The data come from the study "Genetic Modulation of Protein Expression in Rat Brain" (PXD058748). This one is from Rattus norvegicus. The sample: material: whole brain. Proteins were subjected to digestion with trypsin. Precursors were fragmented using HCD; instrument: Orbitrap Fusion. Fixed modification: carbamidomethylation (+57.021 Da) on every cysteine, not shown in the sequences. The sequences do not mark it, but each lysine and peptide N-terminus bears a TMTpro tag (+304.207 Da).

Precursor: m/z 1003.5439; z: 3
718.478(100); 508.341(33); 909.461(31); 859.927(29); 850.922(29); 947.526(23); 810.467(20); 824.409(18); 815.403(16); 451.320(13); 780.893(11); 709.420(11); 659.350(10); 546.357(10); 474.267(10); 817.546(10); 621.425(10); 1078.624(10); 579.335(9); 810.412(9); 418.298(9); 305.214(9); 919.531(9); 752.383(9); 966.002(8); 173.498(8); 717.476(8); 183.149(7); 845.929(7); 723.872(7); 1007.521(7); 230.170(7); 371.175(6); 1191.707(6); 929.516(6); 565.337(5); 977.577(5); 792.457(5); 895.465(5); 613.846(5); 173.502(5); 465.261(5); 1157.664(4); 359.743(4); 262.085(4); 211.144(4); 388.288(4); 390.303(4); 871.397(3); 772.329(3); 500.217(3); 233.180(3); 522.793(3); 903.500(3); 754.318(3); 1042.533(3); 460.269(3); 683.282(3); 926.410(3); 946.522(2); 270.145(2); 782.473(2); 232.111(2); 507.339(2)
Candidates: {"LQYTHPLCEGGSAVLTCVPLGK": "confident"}
Chemical formula: C121[13C]14H220N30[15N]4O38S2 | Calculated mass: 3007.6120 Da | Precursor mass error: -0.7 ppm | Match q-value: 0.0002 | Protein match: F-box only protein 7 (Fbxo7, Q68FS3) | Residues: 236-257 | Species: Rattus norvegicus | Precursor neutral mass: 3007.610 Da
Labelled peaks:
718.48: y4
508.34: y2
909.46: b14(2+)
859.93: b13(2+)
850.92: b13-H2O(2+)
947.53: b5
810.47: b4
824.41: b12(2+)
815.40: b12-H2O(2+)
451.32: y1
780.89: b11(2+)
709.42: b3
659.35: b8(2+)
546.36: b2
474.27: b5(2+)
817.55: y5
621.43: y3
1078.62: y7
579.34: b7(2+)
418.30: b1
305.21: whole tag
919.53: a5
752.38: b10(2+)
966.00: b15(2+)
183.15: int(PL-CO)
723.87: b9(2+)
1007.52: b16-H2O(2+)
371.18: int(PLC)
1191.71: y8
929.52: b5-H2O
977.58: y6
792.46: b4-H2O
465.26: b5-H2O(2+)
1157.66: b7
359.74: y4(2+)
262.09: int(TC)
211.14: int(PL)
390.30: a1
500.22: int(PLCE)
522.79: b6(2+)
782.47: a4